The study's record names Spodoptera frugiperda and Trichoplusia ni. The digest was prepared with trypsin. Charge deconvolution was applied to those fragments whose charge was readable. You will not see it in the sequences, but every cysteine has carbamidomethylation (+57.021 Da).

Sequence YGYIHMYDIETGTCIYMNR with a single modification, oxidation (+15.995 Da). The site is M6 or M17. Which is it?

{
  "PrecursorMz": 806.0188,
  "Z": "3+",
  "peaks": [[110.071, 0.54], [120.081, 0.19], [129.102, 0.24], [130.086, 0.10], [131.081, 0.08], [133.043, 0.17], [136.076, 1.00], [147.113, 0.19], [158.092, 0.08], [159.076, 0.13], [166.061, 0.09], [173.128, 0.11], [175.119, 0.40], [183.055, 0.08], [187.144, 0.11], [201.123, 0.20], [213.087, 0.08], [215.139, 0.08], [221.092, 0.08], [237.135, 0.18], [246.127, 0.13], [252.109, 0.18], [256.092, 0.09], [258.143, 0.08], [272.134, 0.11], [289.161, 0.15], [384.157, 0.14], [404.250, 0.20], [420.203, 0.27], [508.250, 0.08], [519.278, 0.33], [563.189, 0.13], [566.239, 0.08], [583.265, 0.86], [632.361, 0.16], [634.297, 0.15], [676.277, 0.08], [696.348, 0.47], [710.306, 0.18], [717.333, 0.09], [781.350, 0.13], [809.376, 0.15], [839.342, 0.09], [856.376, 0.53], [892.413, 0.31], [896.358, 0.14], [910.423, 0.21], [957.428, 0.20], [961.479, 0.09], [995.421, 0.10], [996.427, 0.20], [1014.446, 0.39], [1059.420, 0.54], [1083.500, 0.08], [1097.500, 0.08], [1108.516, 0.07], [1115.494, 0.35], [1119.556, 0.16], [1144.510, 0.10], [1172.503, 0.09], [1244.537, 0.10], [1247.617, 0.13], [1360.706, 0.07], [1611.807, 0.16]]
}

The site is M6, and the peptide is written YGYIHM[+15.9949]YDIETGTCIYMNR. Agreement with y_4 at 583.265, y_6 at 856.376 and b_8 at 1059.420 is found for M6 but not for M17.

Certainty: confident
Explained peaks:
| m/z | ion |
|---|---|
| 175.119 | y_1 |
| 289.161 | y_2 |
| 420.203 | y_3 |
| 583.265 | y_4 |
| 696.348 | y_5 |
| 856.376 | y_6 |
| 957.428 | y_7 |
| 1014.446 | y_8 |
| 1115.494 | y_9 |
| 1244.537 | y_10 |
| 221.092 | b_2 |
| 384.157 | b_3 |
| 634.297 | b_5 |
| 1059.420 | b_8 |
| 1172.503 | b_9 |
| 158.092 | y_1-NH3 |
| 272.134 | y_2-NH3 |
| 566.239 | y_4-NH3 |
| 996.427 | y_8-H2O |
| 717.333 | b_6-CH4SO |
| 995.421 | b_8-CH4SO |
| 1144.510 | a_9 |
| 131.081 | internal TG-CO |
| 159.076 | internal TG |
| 563.189 | internal HM[+15.9949]YD |
| 110.071 | Imm-H |
| 133.043 | Imm-C(cam) |
| 136.076 | Imm-Y |